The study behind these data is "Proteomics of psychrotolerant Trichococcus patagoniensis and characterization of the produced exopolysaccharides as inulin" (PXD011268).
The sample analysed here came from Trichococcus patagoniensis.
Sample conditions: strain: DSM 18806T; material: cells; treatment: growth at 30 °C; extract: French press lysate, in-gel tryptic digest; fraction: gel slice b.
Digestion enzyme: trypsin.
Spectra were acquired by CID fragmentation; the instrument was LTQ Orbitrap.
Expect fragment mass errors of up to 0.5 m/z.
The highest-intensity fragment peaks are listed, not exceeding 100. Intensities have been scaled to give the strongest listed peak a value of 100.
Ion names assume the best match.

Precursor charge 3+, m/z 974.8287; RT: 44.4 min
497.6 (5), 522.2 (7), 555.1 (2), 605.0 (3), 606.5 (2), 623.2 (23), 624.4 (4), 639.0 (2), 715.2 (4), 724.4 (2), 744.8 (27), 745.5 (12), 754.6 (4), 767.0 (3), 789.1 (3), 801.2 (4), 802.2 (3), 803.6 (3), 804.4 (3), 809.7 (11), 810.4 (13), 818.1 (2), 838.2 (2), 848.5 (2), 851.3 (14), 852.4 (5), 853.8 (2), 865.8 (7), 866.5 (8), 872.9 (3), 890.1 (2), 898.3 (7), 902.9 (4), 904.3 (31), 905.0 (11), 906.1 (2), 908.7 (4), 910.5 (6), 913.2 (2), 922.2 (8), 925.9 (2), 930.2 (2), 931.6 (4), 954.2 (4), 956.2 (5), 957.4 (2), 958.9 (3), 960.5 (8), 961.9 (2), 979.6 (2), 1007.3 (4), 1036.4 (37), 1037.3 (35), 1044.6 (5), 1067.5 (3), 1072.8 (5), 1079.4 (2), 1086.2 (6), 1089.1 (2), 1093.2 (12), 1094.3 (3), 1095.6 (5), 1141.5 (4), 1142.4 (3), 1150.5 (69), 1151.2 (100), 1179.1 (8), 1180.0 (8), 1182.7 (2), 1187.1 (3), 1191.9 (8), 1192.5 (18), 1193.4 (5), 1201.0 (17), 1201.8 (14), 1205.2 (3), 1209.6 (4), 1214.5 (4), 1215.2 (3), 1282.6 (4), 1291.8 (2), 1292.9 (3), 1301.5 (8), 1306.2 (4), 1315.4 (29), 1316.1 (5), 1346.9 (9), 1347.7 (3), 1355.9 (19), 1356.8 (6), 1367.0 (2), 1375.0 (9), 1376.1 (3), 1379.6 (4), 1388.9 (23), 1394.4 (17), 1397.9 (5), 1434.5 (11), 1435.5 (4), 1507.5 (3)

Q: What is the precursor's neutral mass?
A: It is 2921.464 Da, since (m/z − 1.00728) × 3 gives that value.

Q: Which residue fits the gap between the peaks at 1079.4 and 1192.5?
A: They sit 113.1 apart, and that matches leucine or isoleucine (L/I) (residue mass 113.1).

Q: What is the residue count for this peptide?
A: It has 25 residues.

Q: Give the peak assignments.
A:
m/z 522.2: y4
m/z 623.2: y5
m/z 851.3: y7
m/z 1079.4: y9
m/z 1192.5: y10
m/z 1434.5: y12
m/z 1355.9: y23^2
m/z 904.3: y23^3
m/z 910.5: b8
m/z 744.8: b13^2
m/z 1036.4: b18^2
m/z 1093.2: b19^2
m/z 1150.5: b20^2
m/z 1201.0: b21^2
m/z 1315.4: b23^2
m/z 1388.9: b24^2
m/z 809.7: y20^3 or y14-H2O^2
m/z 852.4: y7 13C
m/z 1193.4: y10 13C
m/z 1435.5: y12 13C

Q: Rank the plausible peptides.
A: VIPADEREYGRSDIEILDLDTPMFK
Confidence: very high, 99%

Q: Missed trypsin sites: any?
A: 2 left uncut: after R7 and R11.

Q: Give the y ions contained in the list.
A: y4, y5, y7, y9, y10, y12 and y23.

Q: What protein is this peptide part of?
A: GMP synthase [glutamine-hydrolyzing] (guaA, A0A2T5IMV0), residues 102 to 126.